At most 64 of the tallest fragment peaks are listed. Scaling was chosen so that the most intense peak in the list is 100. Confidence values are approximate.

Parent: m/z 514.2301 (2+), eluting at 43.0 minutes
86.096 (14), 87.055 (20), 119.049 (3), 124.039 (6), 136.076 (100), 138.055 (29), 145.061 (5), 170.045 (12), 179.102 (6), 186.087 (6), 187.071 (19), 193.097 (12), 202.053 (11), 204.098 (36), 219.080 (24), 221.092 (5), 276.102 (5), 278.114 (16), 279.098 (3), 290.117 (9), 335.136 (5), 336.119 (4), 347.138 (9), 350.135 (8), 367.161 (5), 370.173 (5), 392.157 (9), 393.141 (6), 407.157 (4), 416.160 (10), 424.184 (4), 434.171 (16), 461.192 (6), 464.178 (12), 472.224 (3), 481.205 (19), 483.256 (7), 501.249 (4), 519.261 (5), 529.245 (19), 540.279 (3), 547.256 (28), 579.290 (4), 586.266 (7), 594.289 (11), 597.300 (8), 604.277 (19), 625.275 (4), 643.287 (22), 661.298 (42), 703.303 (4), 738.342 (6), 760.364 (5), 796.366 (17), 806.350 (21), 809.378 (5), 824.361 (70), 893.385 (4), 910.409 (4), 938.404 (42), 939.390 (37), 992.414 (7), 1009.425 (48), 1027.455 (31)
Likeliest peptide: AM(+15.99)AGSIGGYNA, 0.99
Elemental formula: C42H66N12O16S; Calculated monoisotopic mass: 1026.4440 Da; Precursor mass error: +1.6 ppm; Matched intensity: 83%; Protein: 3-hydroxy-3-methylglutaryl-coenzyme A reductase (HMGCR, P04035); Taxon: Homo sapiens; Order not shown by the fragments: A1-M2
Fragment ions: 204.10 (y2); 367.16 (y3); 424.18 (y4); 481.21 (y5); 594.29 (y6); 738.34 (y8); 809.38 (y9); 219.08 (b2); 290.12 (b3); 347.14 (b4); 434.17 (b5); 547.26 (b6); 604.28 (b7); 661.30 (b8); 824.36 (b9); 938.40 (b10); 186.09 (y2-H2O); 187.07 (y2-NH3); 350.14 (y3-NH3); 407.16 (y4-NH3); 464.18 (y5-NH3); 939.39 (y10-NH3); 370.17 (b5-CH4SO); 416.16 (b5-H2O); 483.26 (b6-CH4SO); 529.25 (b6-H2O); 540.28 (b7-CH4SO); 586.27 (b7-H2O); 597.30 (b8-CH4SO); 643.29 (b8-H2O); 760.36 (b9-CH4SO); 806.35 (b9-H2O); 519.26 (a6); 796.37 (a9); 910.41 (a10); 1027.46 (parent); 145.06 (int(GS)); 193.10 (int(GY-CO)); 221.09 (int(GY)); 276.10 (int(M(+15.99)AG)); 278.11 (int(YN)); 335.14 (int(GYN)); 392.16 (int(GGYN)); 86.10 (immonium L/I); 87.06 (immonium N); 136.08 (immonium Y)

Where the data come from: In terms of species, the sample is from Homo sapiens. Sample conditions: run type: fraction series; strain: SK-N-MC expressing HLA-A*02:01; material: cells; health: Ewing sarcoma; treatment: untreated; extract: HLA class I peptides (bb7.2 immunoprecipitation); fraction: 3. Protease digestion: not performed. Measured on Orbitrap Fusion.